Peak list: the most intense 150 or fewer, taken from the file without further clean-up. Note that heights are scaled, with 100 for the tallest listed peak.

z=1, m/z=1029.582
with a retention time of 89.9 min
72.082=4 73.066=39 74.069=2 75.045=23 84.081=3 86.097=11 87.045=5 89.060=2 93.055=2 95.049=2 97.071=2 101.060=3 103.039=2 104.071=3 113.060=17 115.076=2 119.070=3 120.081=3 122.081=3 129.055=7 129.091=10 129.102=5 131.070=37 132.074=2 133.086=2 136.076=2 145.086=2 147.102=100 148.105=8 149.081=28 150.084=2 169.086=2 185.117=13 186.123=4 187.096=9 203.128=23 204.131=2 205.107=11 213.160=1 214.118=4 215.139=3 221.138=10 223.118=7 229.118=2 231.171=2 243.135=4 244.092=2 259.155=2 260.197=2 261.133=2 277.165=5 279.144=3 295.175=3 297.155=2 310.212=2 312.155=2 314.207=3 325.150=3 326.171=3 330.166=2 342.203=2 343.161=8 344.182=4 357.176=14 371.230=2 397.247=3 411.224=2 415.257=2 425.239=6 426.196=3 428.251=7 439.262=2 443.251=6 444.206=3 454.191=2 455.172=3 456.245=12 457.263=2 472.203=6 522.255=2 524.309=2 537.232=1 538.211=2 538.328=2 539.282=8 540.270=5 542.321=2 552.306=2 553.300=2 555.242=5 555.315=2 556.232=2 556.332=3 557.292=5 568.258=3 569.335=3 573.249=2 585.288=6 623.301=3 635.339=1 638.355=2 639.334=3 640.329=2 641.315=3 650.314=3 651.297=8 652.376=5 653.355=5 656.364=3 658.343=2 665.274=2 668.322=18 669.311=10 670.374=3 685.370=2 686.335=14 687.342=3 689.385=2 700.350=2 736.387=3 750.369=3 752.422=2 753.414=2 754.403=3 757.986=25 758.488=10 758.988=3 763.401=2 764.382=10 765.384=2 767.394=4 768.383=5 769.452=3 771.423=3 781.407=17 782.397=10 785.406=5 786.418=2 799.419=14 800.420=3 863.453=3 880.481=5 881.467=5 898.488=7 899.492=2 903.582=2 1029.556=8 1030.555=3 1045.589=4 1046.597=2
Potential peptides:
#1 IENVETLVL (confidence 99%)
Chemical formula: C46H80N10O16
Calculated monoisotopic mass: 1028.5754 Da
Share of listed intensity explained: 26%
Bonds covered: 7 of 8
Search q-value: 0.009
Protein's organism: Homo sapiens
Measured neutral mass: 1028.575 Da
Ions assigned:
- y2, 231.171
- b2, 243.135
- b3, 357.176
- b4, 456.245
- b5, 585.288
- b6, 686.335
- b7, 799.419
- b8, 898.488
- y2-H2O, 213.160
- y5-H2O, 556.332
- y7-H2O, 769.452
- b5-NH3, 568.258
- b6-H2O, 668.322
- b6-NH3, 669.311
- b7-H2O, 781.407
- b7-NH3, 782.397
- b8-H2O, 880.481
- b8-NH3, 881.467
- a2, 215.139
- a4, 428.251
- a5, 557.292
- a6, 658.343
- a7, 771.423
- internal VET-H2O, 312.155
- internal TLV, 314.207
- internal ENV-H2O, 325.150
- internal ETL-H2O, 326.171
- internal VET, 330.166
- internal ENV, 343.161
- internal ETL, 344.182
- internal VETL, 443.251
- internal NVET, 444.206
- internal ENVE, 472.203
- immonium V, 72.082
- immonium L/I, 86.097
- b6 M+1, 687.342
- b7 M+1, 800.420
- b8 M+1, 899.492

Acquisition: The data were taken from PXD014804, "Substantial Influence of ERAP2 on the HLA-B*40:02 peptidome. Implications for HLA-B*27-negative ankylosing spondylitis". Source species: Homo sapiens. A protease was not used on the sample before the peptides were measured. For these measurements the instrument was Q Exactive and fragmentation was done by HCD.